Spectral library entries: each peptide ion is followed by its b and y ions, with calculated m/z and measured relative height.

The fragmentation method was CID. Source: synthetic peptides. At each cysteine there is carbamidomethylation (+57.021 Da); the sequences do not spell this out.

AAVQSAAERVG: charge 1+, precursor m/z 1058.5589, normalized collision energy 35
331.209 110 y3
370.208 30 b4
457.241 20 b5
460.251 20 y4
528.278 50 b6
531.289 50 y5
599.315 60 b7
602.326 80 y6
689.358 90 y7
728.357 60 b8
817.416 40 y8
884.458 999 b9
916.485 50 y9
983.527 350 b10
987.522 20 y10

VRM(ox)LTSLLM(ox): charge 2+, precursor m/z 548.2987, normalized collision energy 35
166.053 150 y1
256.177 10 b2
279.137 260 y2
392.221 80 y3
403.212 20 b3
409.234 50 b7^2+
465.776 200 b8^2+
479.253 170 y4
498.764 30 y8^2+
516.296 250 b4
580.301 70 y5
617.344 220 b5
693.385 20 y6
704.376 110 b6
817.460 460 b7
840.421 30 y7
930.544 999 b8

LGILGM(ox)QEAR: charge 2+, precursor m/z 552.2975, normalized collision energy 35
175.119 20 y1
246.156 80 y2
284.197 280 b3
375.199 60 y3
397.281 110 b4
410.703 210 y7^2+
454.302 40 b5
467.245 220 y8^2+
495.755 90 y9^2+
503.257 110 y4
601.338 30 b6
650.293 100 y5
707.314 999 y6
729.396 30 b7
820.398 460 y7
858.439 70 b8
929.476 40 b9
933.482 20 y8
990.504 30 y9

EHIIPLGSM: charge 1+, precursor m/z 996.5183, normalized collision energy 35
380.193 280 b3
493.277 260 b4
504.249 999 y5
590.330 20 b5
617.333 230 y6
703.414 70 b6
730.417 40 y7
760.435 130 b7
847.467 220 b8
867.476 20 y8

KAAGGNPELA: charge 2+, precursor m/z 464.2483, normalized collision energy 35
203.139 70 y2
271.176 10 b3
363.182 60 b8^2+
419.725 999 b9^2+
429.234 50 y4
499.262 40 b6
725.358 210 b8
838.442 30 b9

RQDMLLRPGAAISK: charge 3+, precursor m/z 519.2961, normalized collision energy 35
234.145 130 y2
285.167 10 b2
322.663 20 b5^2+
347.229 20 y3
400.194 260 b3
418.266 60 y4
457.255 130 b7^2+
489.303 10 y5
505.782 20 b8^2+
513.327 120 y10^2+
531.234 30 b4
569.811 90 b10^2+
578.847 240 y11^2+
605.330 619 b11^2+
636.361 30 y12^2+
643.377 130 y7
644.318 80 b5
661.872 999 b12^2+
700.390 40 y13^2+
705.388 729 b13^2+
757.403 20 b6
1010.556 20 b8

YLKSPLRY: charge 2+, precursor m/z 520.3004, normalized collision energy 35
182.081 90 y1
277.155 110 b2
295.171 20 b5^2+
338.182 20 y2
382.227 619 y6^2+
405.250 90 b3
429.763 250 b7^2+
438.769 220 y7^2+
451.266 10 y3
492.282 260 b4
548.319 599 y4
635.351 999 y5
763.446 559 y6
858.520 110 b7
876.530 20 y7

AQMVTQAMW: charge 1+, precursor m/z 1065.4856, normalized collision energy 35
331.143 20 b3
430.212 30 b4
531.260 110 b5
535.233 50 y4
636.281 110 y5
659.318 140 b6
730.355 460 b7
735.349 20 y6
861.396 999 b8
866.390 60 y7

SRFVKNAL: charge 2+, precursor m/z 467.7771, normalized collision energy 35
203.139 107 y2
244.140 75 b2
309.690 86 b5^2+
317.182 86 y3
366.711 451 b6^2+
391.209 86 b3
402.230 999 b7^2+
424.261 21 y7^2+
445.277 516 y4
490.277 698 b4
544.345 32 y5
618.372 999 b5
691.414 75 y6
732.415 183 b6
803.452 32 b7

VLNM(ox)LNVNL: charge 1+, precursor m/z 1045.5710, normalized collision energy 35
327.203 10 b3
474.238 110 b4
572.340 30 y5
587.322 140 b5
701.365 230 b6
719.376 230 y6
800.433 999 b7
833.419 190 y7
914.476 470 b8
946.503 30 y8

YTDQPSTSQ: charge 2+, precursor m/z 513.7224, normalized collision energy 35
147.076 100 y1
234.108 649 y2
265.118 999 b2
335.156 290 y3
380.145 330 b3
422.188 260 y4
508.204 210 b4
519.241 989 y5
605.257 190 b5
647.299 60 y6
692.289 280 b6
762.326 20 y7
793.336 749 b7
863.374 40 y8
880.368 350 b8

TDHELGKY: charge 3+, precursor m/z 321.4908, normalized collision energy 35
182.081 72 y1
217.082 14 b2
240.644 29 y4^2+
242.095 29 b4^2+
298.637 145 b5^2+
305.166 14 y5^2+
310.176 304 y2
354.141 43 b3
367.198 348 y3
373.695 130 y6^2+
391.196 72 b7^2+
431.209 999 y7^2+
480.282 43 y4
483.183 58 b4